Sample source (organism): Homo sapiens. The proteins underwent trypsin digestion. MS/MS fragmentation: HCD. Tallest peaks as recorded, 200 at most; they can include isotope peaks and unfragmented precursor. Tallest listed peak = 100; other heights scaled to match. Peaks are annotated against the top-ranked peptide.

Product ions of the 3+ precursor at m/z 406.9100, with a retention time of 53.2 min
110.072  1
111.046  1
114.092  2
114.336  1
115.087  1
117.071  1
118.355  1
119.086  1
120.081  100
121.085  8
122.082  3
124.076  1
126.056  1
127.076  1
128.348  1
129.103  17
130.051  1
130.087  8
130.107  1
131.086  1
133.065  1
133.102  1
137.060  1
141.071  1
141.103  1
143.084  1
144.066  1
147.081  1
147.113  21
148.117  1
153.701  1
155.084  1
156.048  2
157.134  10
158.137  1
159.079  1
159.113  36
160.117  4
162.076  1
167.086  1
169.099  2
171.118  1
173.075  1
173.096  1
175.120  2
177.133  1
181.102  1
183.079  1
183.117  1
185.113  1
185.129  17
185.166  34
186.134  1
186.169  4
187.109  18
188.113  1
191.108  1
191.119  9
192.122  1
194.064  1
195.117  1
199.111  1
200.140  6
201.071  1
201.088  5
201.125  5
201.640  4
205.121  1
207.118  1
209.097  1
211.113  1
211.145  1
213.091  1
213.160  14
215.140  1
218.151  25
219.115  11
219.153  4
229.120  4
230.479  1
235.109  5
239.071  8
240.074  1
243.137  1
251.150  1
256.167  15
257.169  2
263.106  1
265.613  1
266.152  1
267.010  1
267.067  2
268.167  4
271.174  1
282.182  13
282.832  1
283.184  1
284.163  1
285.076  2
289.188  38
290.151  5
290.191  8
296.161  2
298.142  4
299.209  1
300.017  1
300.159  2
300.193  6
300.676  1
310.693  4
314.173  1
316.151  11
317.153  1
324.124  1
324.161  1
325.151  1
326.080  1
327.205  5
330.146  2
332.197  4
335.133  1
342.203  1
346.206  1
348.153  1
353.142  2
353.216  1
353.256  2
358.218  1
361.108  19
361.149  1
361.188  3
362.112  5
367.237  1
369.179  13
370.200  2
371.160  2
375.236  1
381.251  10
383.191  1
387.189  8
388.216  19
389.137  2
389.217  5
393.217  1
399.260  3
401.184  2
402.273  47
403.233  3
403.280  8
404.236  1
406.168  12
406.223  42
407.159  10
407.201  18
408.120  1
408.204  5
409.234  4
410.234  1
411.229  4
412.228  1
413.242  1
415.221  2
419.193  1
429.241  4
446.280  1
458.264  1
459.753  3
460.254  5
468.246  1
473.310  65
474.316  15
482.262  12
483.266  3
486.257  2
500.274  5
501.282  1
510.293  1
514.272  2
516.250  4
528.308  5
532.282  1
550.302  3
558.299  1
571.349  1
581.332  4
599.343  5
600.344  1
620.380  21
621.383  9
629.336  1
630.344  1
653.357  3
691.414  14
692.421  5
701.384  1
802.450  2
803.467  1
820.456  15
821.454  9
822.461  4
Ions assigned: 120.08 [imm(F)], 473.31 [y5], 402.27 [y4], 289.19 [y3], 159.11 [internal VS-CO], 185.17 [a2], 218.15 [y2], 147.11 [y1], 620.38 [y6], 187.11 [internal VS], 185.13 [internal AL], 129.10 [y1-H2O], 256.17 [internal ALA], 474.32 [y5 isotope], 820.46 [y8], 691.41 [y7], 213.16 [b2], 282.18 [b3-H2O], 219.12 [internal AF], 316.15 [internal SVE], 157.13 [internal AL-CO], 381.25 [b4-H2O], 191.12 [internal AF-CO], 821.45 [y8 isotope], 621.38 [y6 isotope], 130.09 [y1-NH3], 387.19 [internal SVEA], 121.09 [imm(F) isotope], 403.28 [y4 isotope], 290.19 [y3 isotope], 300.19 [b3], 200.14 [y2-H2O], 201.13 [y2-NH3], 201.09 [internal EA], 692.42 [y7 isotope], 599.34 [b6], 528.31 [b5], 290.15 [internal AFA], 327.21 [internal ALAA], 581.33 [b6-H2O], 229.12 [internal VE], 310.69 [y6++], 822.46 [y8 2nd isotope], 219.15 [y2 isotope], 201.64 [y4++], 332.20 [internal FAL], 186.17 [a2 isotope], 298.14 [internal SVE-H2O], 160.12 [internal VS-CO isotope], 399.26 [b4], 403.23 [internal AFAL], 169.10 [internal VS-H2O], 802.45 [y8-H2O], 415.22 [internal VSVE], 300.16 [internal VEA], 257.17 [internal ALA isotope], 186.13 [internal AL isotope], 419.19 [internal EAFA], 148.12 [y1 isotope], 188.11 [internal VS isotope], 600.34 [b6 isotope], 510.29 [b5-H2O], 283.18 [b3-H2O isotope], 571.35 [a6], 317.15 [internal SVE isotope], 404.24 [internal AFAL isotope], 192.12 [internal AF-CO isotope], 130.11 [y1-H2O isotope], 183.08 [internal EA-H2O], 158.14 [internal AL-CO isotope]
What it could be:
#1 LVSVEAFALAAK (0.99)
Modifications: none; Elemental formula: C57H95N13O16; Precursor mass error: +5.1 ppm; Source protein: Probable methyltransferase-like protein 25 (METTL25, Q8N6Q8); Position in protein: 102-113; Observed mass: 1217.708 Da; Order not shown by the fragments: L1-V2